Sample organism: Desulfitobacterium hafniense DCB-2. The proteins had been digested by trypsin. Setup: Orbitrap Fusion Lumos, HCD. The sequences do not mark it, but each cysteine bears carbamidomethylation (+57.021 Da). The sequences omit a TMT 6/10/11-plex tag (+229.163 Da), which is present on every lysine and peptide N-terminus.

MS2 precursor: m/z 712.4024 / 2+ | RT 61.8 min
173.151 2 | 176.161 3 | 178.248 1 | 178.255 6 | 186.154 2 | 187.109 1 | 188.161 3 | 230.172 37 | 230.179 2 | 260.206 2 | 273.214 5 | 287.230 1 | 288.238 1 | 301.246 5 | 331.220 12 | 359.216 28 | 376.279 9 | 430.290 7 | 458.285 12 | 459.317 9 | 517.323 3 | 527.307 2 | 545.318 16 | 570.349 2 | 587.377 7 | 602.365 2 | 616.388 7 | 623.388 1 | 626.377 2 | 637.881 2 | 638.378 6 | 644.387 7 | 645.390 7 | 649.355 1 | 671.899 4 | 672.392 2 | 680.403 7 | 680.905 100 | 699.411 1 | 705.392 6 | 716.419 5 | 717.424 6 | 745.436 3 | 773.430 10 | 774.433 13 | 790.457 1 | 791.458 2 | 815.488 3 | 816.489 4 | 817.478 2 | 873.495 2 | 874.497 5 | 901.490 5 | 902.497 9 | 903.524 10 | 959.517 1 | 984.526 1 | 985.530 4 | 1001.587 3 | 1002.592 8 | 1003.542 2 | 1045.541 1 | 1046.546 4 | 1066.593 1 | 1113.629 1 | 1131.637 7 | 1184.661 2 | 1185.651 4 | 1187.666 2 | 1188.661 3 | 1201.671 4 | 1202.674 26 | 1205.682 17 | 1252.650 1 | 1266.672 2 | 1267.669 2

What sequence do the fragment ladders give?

For the precursor at m/z 712.4024 in charge state 2+, the neutral mass is 1422.790 Da.

b ladder (N-terminus first), start = proton (1.007):
b1 359.216: +358.209 = E with the terminal +229.16
b2 458.285: +99.069 = V
b3 545.318: +87.033 = S
b4 644.387: +99.069 = V
b5 773.430: +129.043 = E
b6 901.490: +128.060 = Q
Step from the last b ion to MH+ less water: 504.30 = a gap consistent with K(+229.16) + M(+15.99)

What the steps support is EVSVEQ{504.30}; they leave the rest open.

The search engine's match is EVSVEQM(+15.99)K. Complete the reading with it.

M(+15.99)K(+229.16) weighs 504.293, for the gap of 504.30.
Calculated mass 1422.779 Da; observed 1422.790 Da.

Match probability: 0.99
Identified fragments: 230.172 whole tag, 331.220 a1, 359.216 b1, 376.279 y1, 430.290 a2, 458.285 b2, 459.317 y2-CH4SO, 517.323 a3, 527.307 b3-H2O, 545.318 b3, 587.377 y3-CH4SO, 616.388 a4, 626.377 b4-H2O, 644.387 b4, 680.403 prec-CH4SO(2+), 716.419 y4-CH4SO, 745.436 a5, 773.430 b5, 815.488 y5-CH4SO, 873.495 a6, 901.490 b6, 984.526 b7-CH4SO, 1001.587 y7-CH4SO